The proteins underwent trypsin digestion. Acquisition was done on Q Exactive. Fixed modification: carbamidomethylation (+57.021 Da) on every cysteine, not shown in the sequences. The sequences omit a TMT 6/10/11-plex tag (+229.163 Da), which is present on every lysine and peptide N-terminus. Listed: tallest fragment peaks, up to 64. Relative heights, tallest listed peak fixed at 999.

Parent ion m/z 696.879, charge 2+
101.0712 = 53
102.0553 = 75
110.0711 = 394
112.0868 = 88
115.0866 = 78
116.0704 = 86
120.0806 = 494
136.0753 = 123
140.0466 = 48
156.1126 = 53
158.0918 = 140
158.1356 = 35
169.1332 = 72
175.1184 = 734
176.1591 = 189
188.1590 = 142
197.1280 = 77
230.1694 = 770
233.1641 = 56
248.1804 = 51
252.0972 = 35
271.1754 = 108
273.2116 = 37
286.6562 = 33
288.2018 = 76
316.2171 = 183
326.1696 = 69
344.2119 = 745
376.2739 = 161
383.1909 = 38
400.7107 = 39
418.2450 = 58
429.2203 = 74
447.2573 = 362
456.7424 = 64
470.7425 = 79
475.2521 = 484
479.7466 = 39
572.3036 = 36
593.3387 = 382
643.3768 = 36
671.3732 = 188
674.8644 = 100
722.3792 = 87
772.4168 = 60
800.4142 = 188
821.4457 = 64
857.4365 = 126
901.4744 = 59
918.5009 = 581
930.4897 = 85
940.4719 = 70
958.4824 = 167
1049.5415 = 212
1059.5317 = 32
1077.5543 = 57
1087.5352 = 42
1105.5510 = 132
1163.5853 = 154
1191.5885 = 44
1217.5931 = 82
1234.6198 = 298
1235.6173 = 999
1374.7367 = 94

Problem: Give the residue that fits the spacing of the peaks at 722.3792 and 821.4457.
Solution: The gap is 99.0665, which matches valine (V), residue mass 99.0684.

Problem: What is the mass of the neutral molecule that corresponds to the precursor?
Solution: Take the m/z, subtract 1.00728, multiply what remains by 2, and you get 1391.743 Da.

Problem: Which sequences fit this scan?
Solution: NMPVEGTFLR
Match probability: 99%

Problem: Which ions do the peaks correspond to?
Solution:
tag ion: 230.1694
b1: 344.2119
y1: 175.1184
y8: 918.5009
imm(F): 120.0806
b2: 475.2521
y5: 593.3387
a2: 447.2573
y9: 1049.5415
b4: 671.3732
b5: 800.4142
a1: 316.2171
b7: 958.4824
y1-NH3: 158.0918
b8: 1105.5510
b6: 857.4365
y2-NH3: 271.1754
imm(R-NH3): 112.0868
y6: 722.3792
a7: 930.4897
int PV: 197.1280
y2: 288.2018
imm(E): 102.0553
int PV-CO: 169.1332
b7-H2O: 940.4719
int PVE: 326.1696
y7: 821.4457
a5: 772.4168
y8-NH3: 901.4744
y3-NH3: 418.2450
a8: 1077.5543
b8-H2O: 1087.5352
int PVEG: 383.1909
b3: 572.3036
a4: 643.3768

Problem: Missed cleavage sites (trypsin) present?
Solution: None.

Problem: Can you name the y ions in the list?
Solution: y1, y2, y5, y6, y7, y8 and y9.

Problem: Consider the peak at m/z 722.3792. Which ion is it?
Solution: The signal at m/z 722.3792 is annotated y6: the last 6 residues (EGTFLR), charge 1+.

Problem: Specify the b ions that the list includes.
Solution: b1, b2, b3, b4, b5, b6, b7 and b8.